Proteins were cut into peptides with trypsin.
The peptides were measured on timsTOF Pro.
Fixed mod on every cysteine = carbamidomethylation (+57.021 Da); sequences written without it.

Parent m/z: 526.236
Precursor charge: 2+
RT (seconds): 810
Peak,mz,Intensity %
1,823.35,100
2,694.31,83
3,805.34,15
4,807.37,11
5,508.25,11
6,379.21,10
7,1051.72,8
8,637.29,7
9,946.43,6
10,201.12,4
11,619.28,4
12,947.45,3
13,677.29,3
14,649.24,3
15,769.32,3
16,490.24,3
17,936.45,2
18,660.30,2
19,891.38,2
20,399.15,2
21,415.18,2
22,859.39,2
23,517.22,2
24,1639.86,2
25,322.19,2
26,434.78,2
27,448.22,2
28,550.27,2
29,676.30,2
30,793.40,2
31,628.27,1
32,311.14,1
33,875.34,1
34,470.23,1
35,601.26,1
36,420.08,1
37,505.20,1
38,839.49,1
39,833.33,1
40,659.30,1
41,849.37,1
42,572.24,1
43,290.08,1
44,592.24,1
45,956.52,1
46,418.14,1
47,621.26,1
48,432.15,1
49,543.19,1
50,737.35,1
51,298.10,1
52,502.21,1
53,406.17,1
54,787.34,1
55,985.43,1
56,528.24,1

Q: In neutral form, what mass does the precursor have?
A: 1050.457 Da, where the mass equals 2 times (m/z − 1.00728).

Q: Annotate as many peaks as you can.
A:
322.19	y2
379.21	y3
508.25	y4
637.29	y5
694.31	y6
823.35	y7
936.45	y8
415.18	b4
490.24	y4-H2O
619.28	y5-H2O
676.30	y6-H2O
677.29	y6-NH3
805.34	y7-H2O
201.12	a2

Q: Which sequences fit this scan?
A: DLEGEEGFR, probability 0.99